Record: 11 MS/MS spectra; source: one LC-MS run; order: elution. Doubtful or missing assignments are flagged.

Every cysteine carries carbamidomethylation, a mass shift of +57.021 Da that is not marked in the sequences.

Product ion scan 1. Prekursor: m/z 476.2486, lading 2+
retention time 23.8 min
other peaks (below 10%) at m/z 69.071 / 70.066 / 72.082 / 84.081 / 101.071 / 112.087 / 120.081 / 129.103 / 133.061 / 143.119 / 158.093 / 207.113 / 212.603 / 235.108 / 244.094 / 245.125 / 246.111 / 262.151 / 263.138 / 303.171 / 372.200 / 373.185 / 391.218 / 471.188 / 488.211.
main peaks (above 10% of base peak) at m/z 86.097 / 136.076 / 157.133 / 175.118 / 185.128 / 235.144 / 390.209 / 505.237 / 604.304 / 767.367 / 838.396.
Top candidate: IAYVDQSR
Reliability: 99%
Alternatives: n/a
Explained intensity: 92%; Cleavages seen: 7 of 7
Fragment ions:
| m/z | ion |
|---|---|
| 175.118 | y1 |
| 262.151 | y2 |
| 390.209 | y3 |
| 505.237 | y4 |
| 604.304 | y5 |
| 767.367 | y6 |
| 838.396 | y7 |
| 185.128 | b2 |
| 158.093 | y1-NH3 |
| 245.125 | y2-NH3 |
| 372.200 | y3-H2O |
| 373.185 | y3-NH3 |
| 488.211 | y4-NH3 |
| 157.133 | a2 |
| 207.113 | int(AY-CO) |
| 235.108 | int(AY) |
| 235.144 | int(YV-CO) |
| 244.094 | int(DQ) |
| 263.138 | int(YV) |
| 72.082 | Imm-V |
| 86.097 | Imm-L/I |
| 101.071 | Imm-Q |
| 112.087 | Imm-R-NH3 |
| 136.076 | Imm-Y |

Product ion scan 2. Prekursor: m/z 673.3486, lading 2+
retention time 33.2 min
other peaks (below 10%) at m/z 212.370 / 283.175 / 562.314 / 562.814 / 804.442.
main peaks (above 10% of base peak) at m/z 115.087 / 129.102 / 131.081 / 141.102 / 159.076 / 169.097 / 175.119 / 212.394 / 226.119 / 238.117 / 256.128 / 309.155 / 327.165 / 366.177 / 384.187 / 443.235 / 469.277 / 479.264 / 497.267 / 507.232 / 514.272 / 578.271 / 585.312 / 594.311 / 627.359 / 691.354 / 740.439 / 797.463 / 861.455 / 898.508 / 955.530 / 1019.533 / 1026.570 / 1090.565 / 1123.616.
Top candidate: SAPAGTGIIAGGAM[+15.9949]R
Reliability: 99%
Alternatives: n/a
Explained intensity: 80%; Cleavages seen: 10 of 14
Fragment ions:
| m/z | ion |
|---|---|
| 175.119 | y1 |
| 507.232 | y5 |
| 578.271 | y6 |
| 691.354 | y7 |
| 804.442 | y8 |
| 861.455 | y9 |
| 1019.533 | y11 |
| 1090.565 | y12 |
| 594.311 | y13++ |
| 159.076 | b2 |
| 256.128 | b3 |
| 327.165 | b4 |
| 384.187 | b5 |
| 443.235 | y5-CH4SO |
| 514.272 | y6-CH4SO |
| 627.359 | y7-CH4SO |
| 740.439 | y8-CH4SO |
| 797.463 | y9-CH4SO |
| 898.508 | y10-CH4SO |
| 955.530 | y11-CH4SO |
| 1026.570 | y12-CH4SO |
| 1123.616 | y13-CH4SO |
| 562.314 | y13-CH4SO++ |
| 585.312 | y13-H2O++ |
| 238.117 | b3-H2O |
| 309.155 | b4-H2O |
| 366.177 | b5-H2O |
| 131.081 | a2 |
| 226.119 | int(PAG) |
| 497.267 | int(PAGTGI) |
| 562.814 | y13-CH4SO++ iso1 |

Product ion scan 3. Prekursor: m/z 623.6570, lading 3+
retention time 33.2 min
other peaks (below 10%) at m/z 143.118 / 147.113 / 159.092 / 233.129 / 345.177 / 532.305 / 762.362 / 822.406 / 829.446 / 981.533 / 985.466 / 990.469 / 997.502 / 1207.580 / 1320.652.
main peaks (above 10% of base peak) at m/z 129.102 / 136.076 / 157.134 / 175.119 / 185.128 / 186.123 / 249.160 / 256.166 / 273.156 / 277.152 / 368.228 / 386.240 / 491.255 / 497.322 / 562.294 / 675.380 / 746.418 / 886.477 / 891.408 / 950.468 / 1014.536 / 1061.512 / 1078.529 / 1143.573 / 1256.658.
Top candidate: IYSGKLEQGM[+15.9949]ALANTTR
Reliability: 99%
Alternatives: n/a
Explained intensity: 76%; Cleavages seen: 10 of 16
Fragment ions:
| m/z | ion |
|---|---|
| 175.119 | y1 |
| 491.255 | y4 |
| 562.294 | y5 |
| 675.380 | y6 |
| 746.418 | y7 |
| 950.468 | y9 |
| 1078.529 | y10 |
| 1207.580 | y11 |
| 1320.652 | y12 |
| 277.152 | b2 |
| 829.446 | y8-CH4SO |
| 886.477 | y9-CH4SO |
| 1014.536 | y10-CH4SO |
| 1061.512 | y10-NH3 |
| 1143.573 | y11-CH4SO |
| 1256.658 | y12-CH4SO |
| 249.160 | a2 |
| 157.134 | int(AL-CO) |
| 185.128 | int(AL) |
| 186.123 | int(GK) |
| 256.166 | int(ALA) |
| 273.156 | int(SGK) |
| 386.240 | int(SGKL) |
| 136.076 | Imm-Y |

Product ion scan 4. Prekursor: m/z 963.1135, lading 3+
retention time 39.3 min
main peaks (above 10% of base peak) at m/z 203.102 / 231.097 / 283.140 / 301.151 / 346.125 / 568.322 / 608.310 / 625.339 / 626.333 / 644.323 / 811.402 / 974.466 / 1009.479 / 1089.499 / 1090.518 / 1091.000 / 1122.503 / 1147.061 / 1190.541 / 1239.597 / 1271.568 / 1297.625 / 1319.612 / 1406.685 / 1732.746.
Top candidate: TEDGKIYQRPFGGM[+15.9949]TTDYGEGPPAQR
Reliability: 90%
Alternatives: n/a
Explained intensity: 57%; Cleavages seen: 9 of 25
Fragment ions:
| m/z | ion |
|---|---|
| 568.322 | y5 |
| 625.339 | y6 |
| 811.402 | y8 |
| 974.466 | y9 |
| 1089.499 | y10 |
| 1190.541 | y11 |
| 1122.503 | y20++ |
| 231.097 | b2 |
| 346.125 | b3 |
| 644.323 | b6 |
| 608.310 | y6-NH3 |
| 203.102 | a2 |
| 301.151 | int(DGK) |

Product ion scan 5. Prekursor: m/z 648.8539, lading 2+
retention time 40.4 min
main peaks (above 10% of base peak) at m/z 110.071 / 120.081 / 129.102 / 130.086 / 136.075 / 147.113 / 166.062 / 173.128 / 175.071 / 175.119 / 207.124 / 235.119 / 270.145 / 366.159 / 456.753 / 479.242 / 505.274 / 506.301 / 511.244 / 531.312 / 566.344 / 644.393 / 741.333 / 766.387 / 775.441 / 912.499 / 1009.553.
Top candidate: SSLPHMLPSTVK
Reliability: 99%
Alternatives: n/a
Explained intensity: 73%; Cleavages seen: 7 of 11
Fragment ions:
| m/z | ion |
|---|---|
| 147.113 | y1 |
| 531.312 | y5 |
| 644.393 | y6 |
| 775.441 | y7 |
| 912.499 | y8 |
| 456.753 | y8++ |
| 1009.553 | y9 |
| 505.274 | y9++ |
| 175.071 | b2 |
| 766.387 | b7 |
| 129.102 | y1-H2O |
| 130.086 | y1-NH3 |
| 270.145 | b3-H2O |
| 207.124 | int(PH-CO) |
| 235.119 | int(PH) |
| 366.159 | int(PHM) |
| 479.242 | int(LPHM) |
| 110.071 | Imm-H |

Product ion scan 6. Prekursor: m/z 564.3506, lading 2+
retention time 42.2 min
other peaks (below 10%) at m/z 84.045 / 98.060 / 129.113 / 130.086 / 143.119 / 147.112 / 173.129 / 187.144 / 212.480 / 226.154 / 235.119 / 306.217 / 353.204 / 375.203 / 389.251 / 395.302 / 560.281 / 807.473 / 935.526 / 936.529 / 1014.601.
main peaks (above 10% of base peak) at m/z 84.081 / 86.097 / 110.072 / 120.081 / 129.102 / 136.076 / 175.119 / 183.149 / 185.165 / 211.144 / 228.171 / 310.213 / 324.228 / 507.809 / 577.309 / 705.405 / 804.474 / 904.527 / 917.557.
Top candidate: LPLVKPTGFR
Reliability: 99%
Alternatives: n/a
Explained intensity: 77%; Cleavages seen: 6 of 9
Fragment ions:
| m/z | ion |
|---|---|
| 175.119 | y1 |
| 577.309 | y5 |
| 705.405 | y6 |
| 353.204 | y6++ |
| 804.474 | y7 |
| 917.557 | y8 |
| 1014.601 | y9 |
| 507.809 | y9++ |
| 211.144 | b2 |
| 324.228 | b3 |
| 560.281 | y5-NH3 |
| 306.217 | b3-H2O |
| 183.149 | a2 |
| 226.154 | int(KP) |
| 228.171 | int(VK) |
| 310.213 | int(PLV) |
| 84.081 | Imm-K-NH3 |
| 86.097 | Imm-L/I |
| 120.081 | Imm-F |
| 129.113 | Imm-R |

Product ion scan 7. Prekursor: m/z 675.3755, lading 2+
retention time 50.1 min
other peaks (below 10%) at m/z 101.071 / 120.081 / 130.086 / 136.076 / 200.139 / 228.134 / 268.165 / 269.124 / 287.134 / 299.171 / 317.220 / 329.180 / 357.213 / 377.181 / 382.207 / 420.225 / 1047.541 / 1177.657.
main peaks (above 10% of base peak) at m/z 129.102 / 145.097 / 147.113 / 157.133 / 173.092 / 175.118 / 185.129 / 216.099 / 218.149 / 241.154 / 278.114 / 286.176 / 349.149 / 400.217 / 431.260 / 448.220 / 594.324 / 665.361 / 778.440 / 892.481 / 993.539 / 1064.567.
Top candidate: TALATNIAYNVAK
Reliability: 99%
Alternatives: n/a
Explained intensity: 92%; Cleavages seen: 11 of 12
Fragment ions:
| m/z | ion |
|---|---|
| 147.113 | y1 |
| 218.149 | y2 |
| 317.220 | y3 |
| 431.260 | y4 |
| 594.324 | y5 |
| 665.361 | y6 |
| 778.440 | y7 |
| 892.481 | y8 |
| 993.539 | y9 |
| 1064.567 | y10 |
| 1177.657 | y11 |
| 173.092 | b2 |
| 286.176 | b3 |
| 357.213 | b4 |
| 129.102 | y1-H2O |
| 130.086 | y1-NH3 |
| 200.139 | y2-H2O |
| 1047.541 | y10-NH3 |
| 268.165 | b3-H2O |
| 145.097 | a2 |
| 157.133 | int(AL-CO) |
| 185.129 | int(AL) |
| 216.099 | int(TN) |
| 228.134 | int(NI) |
| 269.124 | int(ATN-H2O) |
| 278.114 | int(YN) |
| 287.134 | int(ATN) |
| 299.171 | int(NIA) |
| 329.180 | int(TNI) |
| 349.149 | int(AYN) |
| 377.181 | int(YNV) |
| 400.217 | int(LATN) |
| 448.220 | int(AYNV) |
| 136.076 | Imm-Y |

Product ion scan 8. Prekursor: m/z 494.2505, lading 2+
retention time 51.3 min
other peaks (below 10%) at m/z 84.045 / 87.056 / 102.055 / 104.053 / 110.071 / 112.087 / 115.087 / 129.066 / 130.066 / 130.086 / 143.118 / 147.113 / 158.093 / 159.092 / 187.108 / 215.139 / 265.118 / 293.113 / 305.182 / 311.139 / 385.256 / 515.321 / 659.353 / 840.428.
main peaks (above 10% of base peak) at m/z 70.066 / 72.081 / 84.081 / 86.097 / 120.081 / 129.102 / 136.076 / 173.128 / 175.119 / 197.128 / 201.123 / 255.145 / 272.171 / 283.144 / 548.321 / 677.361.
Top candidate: FYEYLPR
Reliability: 99%
Alternatives: n/a
Explained intensity: 71%; Cleavages seen: 6 of 6
Fragment ions:
| m/z | ion |
|---|---|
| 175.119 | y1 |
| 272.171 | y2 |
| 385.256 | y3 |
| 548.321 | y4 |
| 677.361 | y5 |
| 840.428 | y6 |
| 311.139 | b2 |
| 158.093 | y1-NH3 |
| 255.145 | y2-NH3 |
| 659.353 | y5-H2O |
| 283.144 | a2 |
| 265.118 | int(YE-CO) |
| 293.113 | int(YE) |
| 70.066 | Imm-P |
| 84.045 | Imm-E-H2O |
| 86.097 | Imm-L/I |
| 102.055 | Imm-E |
| 112.087 | Imm-R-NH3 |
| 120.081 | Imm-F |
| 136.076 | Imm-Y |

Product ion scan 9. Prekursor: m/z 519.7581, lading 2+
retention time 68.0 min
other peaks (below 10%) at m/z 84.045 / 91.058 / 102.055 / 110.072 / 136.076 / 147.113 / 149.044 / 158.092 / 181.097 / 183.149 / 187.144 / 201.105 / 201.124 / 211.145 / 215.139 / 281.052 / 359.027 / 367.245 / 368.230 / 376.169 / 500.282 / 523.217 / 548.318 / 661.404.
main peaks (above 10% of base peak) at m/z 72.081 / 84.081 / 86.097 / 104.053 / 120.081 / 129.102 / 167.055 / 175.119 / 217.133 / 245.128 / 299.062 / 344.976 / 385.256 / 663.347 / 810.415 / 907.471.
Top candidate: MPFYDPLR
Reliability: 99%
Alternatives: n/a
Explained intensity: 70%; Cleavages seen: 6 of 7
Fragment ions:
| m/z | ion |
|---|---|
| 175.119 | y1 |
| 385.256 | y3 |
| 500.282 | y4 |
| 663.347 | y5 |
| 810.415 | y6 |
| 907.471 | y7 |
| 376.169 | b3 |
| 158.092 | y1-NH3 |
| 367.245 | y3-H2O |
| 368.230 | y3-NH3 |
| 201.105 | a2 |
| 183.149 | int(PL-CO) |
| 211.145 | int(PL) |
| 217.133 | int(PF-CO) |
| 245.128 | int(PF) |
| 523.217 | int(PFYD) |
| 86.097 | Imm-L/I |
| 104.053 | Imm-M |
| 120.081 | Imm-F |
| 136.076 | Imm-Y |

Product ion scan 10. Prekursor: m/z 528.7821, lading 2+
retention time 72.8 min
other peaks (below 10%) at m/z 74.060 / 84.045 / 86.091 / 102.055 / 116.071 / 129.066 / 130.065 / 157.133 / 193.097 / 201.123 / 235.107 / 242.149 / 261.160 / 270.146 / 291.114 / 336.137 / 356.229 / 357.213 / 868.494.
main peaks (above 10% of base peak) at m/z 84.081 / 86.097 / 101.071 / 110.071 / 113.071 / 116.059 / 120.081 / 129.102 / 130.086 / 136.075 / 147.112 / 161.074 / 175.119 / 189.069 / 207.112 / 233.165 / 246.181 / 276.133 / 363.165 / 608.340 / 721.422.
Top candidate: GMFLSFQVK
Reliability: 99%
Alternatives: n/a
Explained intensity: 73%; Cleavages seen: 6 of 8
Fragment ions:
| m/z | ion |
|---|---|
| 147.112 | y1 |
| 246.181 | y2 |
| 261.160 | y4++ |
| 608.340 | y5 |
| 721.422 | y6 |
| 868.494 | y7 |
| 189.069 | b2 |
| 336.137 | b3 |
| 129.102 | y1-H2O |
| 130.086 | y1-NH3 |
| 356.229 | y3-H2O |
| 357.213 | y3-NH3 |
| 161.074 | a2 |
| 201.123 | int(LS) |
| 207.112 | int(SF-CO) |
| 235.107 | int(SF) |
| 276.133 | int(FQ) |
| 363.165 | int(SFQ) |
| 84.045 | Imm-Q-NH3 |
| 84.081 | Imm-K-NH3 |
| 86.097 | Imm-L/I |
| 101.071 | Imm-Q |
| 120.081 | Imm-F |

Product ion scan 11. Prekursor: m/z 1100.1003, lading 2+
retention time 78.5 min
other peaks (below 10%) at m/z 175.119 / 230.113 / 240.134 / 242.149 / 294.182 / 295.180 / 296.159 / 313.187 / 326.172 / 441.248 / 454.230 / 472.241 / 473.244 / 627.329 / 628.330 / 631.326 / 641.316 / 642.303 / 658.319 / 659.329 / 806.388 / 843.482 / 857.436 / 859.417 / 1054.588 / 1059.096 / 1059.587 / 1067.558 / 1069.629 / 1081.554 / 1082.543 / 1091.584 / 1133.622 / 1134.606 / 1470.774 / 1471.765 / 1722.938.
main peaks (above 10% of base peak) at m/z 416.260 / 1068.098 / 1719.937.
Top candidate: AM[+15.9949]AGISANRLELLQIADAVAR
Reliability: 60%
Alternatives: none of these (prob. 40%)
Fragment ions:
| m/z | ion |
|---|---|
| 175.119 | y1 |
| 416.260 | y4 |
| 843.482 | y8 |
| 1069.629 | y10 |
| 1722.938 | y16-NH3 |
| 1719.937 | b17-CH4SO |
| 1068.098 | precursor-CH4SO++ |
| 1091.584 | precursor-NH3++ |

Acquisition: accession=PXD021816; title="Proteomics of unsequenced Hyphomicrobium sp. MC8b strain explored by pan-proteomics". The biological source of the sample is Hyphomicrobium sp. MC8b. Differential label-free shotgun proteomics of the unsequenced dichloromethane-degrading bacterium Hyphomicrobium sp. MC8b grown with dichloromethane or methanol as sole carbon source (five biological replicates each in the study), searched against a pan-proteome database of 13 Hyphomicrobium genomes. The aim was to identify proteins needed for dichloromethane degradation, notably the DcmA dehalogenase. Recorded for this sample: strain: MC8b; material: cells; medium: mineral minimal medium; time: exponential phase; genome: PRJEB40967. Proteins were subjected to digestion with trypsin. MS instrument: Q Exactive HF.